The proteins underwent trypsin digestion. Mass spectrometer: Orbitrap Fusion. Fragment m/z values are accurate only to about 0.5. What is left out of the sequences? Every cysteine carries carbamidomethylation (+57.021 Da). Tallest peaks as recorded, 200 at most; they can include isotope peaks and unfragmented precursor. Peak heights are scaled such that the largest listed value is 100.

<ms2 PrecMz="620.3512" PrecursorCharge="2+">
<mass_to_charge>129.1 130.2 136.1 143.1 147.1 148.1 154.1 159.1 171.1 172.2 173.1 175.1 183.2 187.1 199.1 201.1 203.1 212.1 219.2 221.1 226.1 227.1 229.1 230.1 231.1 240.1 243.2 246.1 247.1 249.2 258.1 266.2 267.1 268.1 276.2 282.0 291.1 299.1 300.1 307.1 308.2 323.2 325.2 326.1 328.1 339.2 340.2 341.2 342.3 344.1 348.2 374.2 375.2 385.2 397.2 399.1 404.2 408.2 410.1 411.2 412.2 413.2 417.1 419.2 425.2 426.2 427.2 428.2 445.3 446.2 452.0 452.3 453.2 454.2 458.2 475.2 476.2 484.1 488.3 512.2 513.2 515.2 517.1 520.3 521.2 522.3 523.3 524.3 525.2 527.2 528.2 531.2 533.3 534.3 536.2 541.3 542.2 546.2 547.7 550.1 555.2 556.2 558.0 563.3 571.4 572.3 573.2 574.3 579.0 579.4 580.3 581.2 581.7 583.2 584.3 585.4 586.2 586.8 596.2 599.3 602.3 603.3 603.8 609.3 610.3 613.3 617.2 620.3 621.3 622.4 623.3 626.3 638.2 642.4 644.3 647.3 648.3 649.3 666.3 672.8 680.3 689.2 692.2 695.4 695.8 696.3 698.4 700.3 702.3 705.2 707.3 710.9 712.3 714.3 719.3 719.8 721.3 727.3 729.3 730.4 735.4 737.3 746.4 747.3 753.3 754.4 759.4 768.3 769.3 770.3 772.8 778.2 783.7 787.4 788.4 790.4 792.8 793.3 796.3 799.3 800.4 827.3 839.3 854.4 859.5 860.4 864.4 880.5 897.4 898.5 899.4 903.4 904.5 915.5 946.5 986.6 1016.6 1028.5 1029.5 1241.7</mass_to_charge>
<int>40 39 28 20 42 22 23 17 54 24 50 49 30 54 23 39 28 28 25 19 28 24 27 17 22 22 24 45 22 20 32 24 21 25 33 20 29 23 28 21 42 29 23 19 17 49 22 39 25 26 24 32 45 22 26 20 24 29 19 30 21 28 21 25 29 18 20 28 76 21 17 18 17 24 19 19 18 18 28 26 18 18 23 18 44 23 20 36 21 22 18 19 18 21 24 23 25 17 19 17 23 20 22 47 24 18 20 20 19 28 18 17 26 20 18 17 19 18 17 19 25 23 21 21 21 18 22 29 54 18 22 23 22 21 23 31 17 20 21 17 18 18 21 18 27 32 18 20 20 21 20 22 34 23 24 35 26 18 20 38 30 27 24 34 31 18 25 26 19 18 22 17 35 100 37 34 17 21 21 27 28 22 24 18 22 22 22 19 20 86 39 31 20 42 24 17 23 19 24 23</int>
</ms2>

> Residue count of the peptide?
Residue count: 11.

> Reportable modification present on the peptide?
The answer is no.

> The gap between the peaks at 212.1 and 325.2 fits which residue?
The gap is 113.1, which matches leucine or isoleucine (L/I), residue mass 113.1.

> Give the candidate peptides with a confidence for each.
NPLQGLELVEK (confident)

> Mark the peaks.
y1+ 147.1
y2+ 276.2
y3+ 375.2
y4+ 488.3
y5+ 617.2
y6+ 730.4
y7+ 787.4
y8+ 915.5
y9+ 1028.5
y10++ 563.3
b2+ 212.1
b3+ 325.2
b4+ 453.2
b6+ 623.3
y1-H2O+ 129.1
b3-H2O+ 307.1
b9-H2O+ 946.5
a4+ 425.2
y7+ isotope 788.4

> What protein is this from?
Uncharacterized AAA domain-containing protein ycf46 (Tery_4713, Q10VP8), residues 66 to 76.

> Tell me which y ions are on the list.
y1, y2, y3, y4, y5, y6, y7, y8, y9 and y10.

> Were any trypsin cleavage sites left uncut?
Missed sites: 0.